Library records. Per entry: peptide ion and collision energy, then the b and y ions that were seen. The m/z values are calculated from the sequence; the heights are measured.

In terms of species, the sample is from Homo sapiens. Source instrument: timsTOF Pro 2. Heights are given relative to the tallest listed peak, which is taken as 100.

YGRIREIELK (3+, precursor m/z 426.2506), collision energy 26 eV
[
509.277   100% b8++
557.341   63% y9++
323.693   57% b5++
565.819   40% b9++
377.193   39% b3+
444.756   33% b7++
260.197   30% y2+
502.324   26% y4+
388.214   24% b6++
450.779   23% y7++
1017.548   18% b8+
]

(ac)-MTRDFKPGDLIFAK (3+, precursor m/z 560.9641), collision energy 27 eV
[
545.753   100% b9++
430.747   79% y8++
821.397   72% b6+
658.837   70% b11++
365.218   65% y3+
763.435   53% y7+
546.234   49% b4+
602.295   40% b10++
860.488   40% y8+
275.106   37% b2+
459.729   36% b7++
706.413   34% y6+
568.329   32% y10++
693.302   29% b5+
732.371   28% b12++
1090.499   23% b9+
591.386   17% y5+
988.583   5% y9+
]

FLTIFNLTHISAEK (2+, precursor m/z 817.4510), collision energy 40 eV
[
362.207   100% b3+
1012.542   85% y9+
1373.742   70% y12+
261.160   56% b2+
898.499   56% y8+
434.225   55% y4+
785.415   54% y7+
475.292   53% b4+
1287.710   51% b11+
1159.611   50% y10+
547.309   48% y5+
684.367   47% y6+
1200.678   46% b10+
622.360   35% b5+
1272.695   33% y11+
736.403   30% b6+
950.535   22% b8+
]

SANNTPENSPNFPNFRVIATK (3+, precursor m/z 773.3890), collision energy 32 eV
[
915.979   100% y16++
966.502   77% y17++
867.452   70% y15++
387.162   64% b4+
745.909   64% y13++
802.931   61% y14++
828.348   56% b8+
714.305   55% b7+
1080.545   46% y19++
488.210   43% b5+
702.393   42% y12++
1045.615   41% y9+
585.263   40% b6+
1403.779   39% y12+
1273.544   37% b12+
248.160   34% y2+
1023.524   15% y18++
]

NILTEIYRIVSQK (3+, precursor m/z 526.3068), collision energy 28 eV
[
675.393   100% y11++
618.851   52% y10++
503.806   46% y8++
568.327   36% y9++
362.203   31% y3+
730.457   27% y6+
731.935   27% y12++
1006.604   20% y8+
1135.647   16% y9+
447.264   15% y7++
341.218   15% b3+
574.356   14% y5+
461.272   13% y4+
893.520   8% y7+
]

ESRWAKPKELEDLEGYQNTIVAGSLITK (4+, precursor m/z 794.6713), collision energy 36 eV
[
788.488   100% y8+
689.419   89% y7+
884.947   76% b15++
248.160   70% y2+
791.915   70% b13++
1116.662   69% y11+
966.479   66% b16++
618.382   65% y6+
492.275   63% b8++
758.394   59% b6+
1087.529   58% b18++
1138.053   58% b19++
561.361   54% y5+
856.436   52% b14++
976.005   52% y18++
394.747   49% y8++
735.373   45% b12++
1194.595   44% b20++
1002.619   44% y10+
622.864   43% y12++
855.447   43% b7+
474.329   40% y4+
901.572   35% y9+
983.542   26% b8+
1030.508   25% b17++
630.299   21% b5+
]

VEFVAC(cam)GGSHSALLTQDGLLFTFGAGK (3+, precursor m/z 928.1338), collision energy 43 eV
[
376.187   100% b3+
627.330   90% y12++
1154.573   86% y23++
1039.039   79% y21++
1010.567   78% y10+
1277.642   78% y25++
982.018   74% y19++
479.261   74% y5+
706.323   71% b6+
546.292   67% b5+
727.377   66% y7+
475.255   64% b4+
1028.512   64% b20++
1253.652   62% y12+
1125.594   62% y11+
1354.700   59% y13+
275.171   58% y3+
580.309   52% y6+
971.970   46% b19++
658.309   42% b13++
953.545   38% y9+
1010.529   38% y20++
1202.526   36% b12+
714.851   33% b14++
1428.694   25% b14+
601.767   18% b12++
1315.610   16% b13+
840.461   7% y8+
]

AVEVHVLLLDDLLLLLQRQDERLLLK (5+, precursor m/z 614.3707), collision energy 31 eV
[
536.283   100% b5+
819.507   86% y13++
876.049   61% y14++
771.509   49% y6+
748.435   30% b7+
635.351   29% b6+
]

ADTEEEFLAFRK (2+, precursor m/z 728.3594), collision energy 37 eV
[
417.162   100% b4+
634.404   95% y5+
781.472   69% y6+
450.282   59% y3+
288.119   57% b3+
910.515   57% y7+
1006.436   56% b9+
521.319   55% y4+
303.214   54% y2+
546.204   49% b5+
1309.606   43% b11+
675.247   43% b6+
1168.600   42% y9+
822.315   39% b7+
1039.557   39% y8+
]

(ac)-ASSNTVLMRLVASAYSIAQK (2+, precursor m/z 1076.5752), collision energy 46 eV
[
1115.588   100% b10+
546.325   45% y5+
709.388   33% y6+
1002.504   28% b9+
1443.762   27% b14+
867.457   21% y8+
1214.656   18% b11+
1306.748   5% y12+
]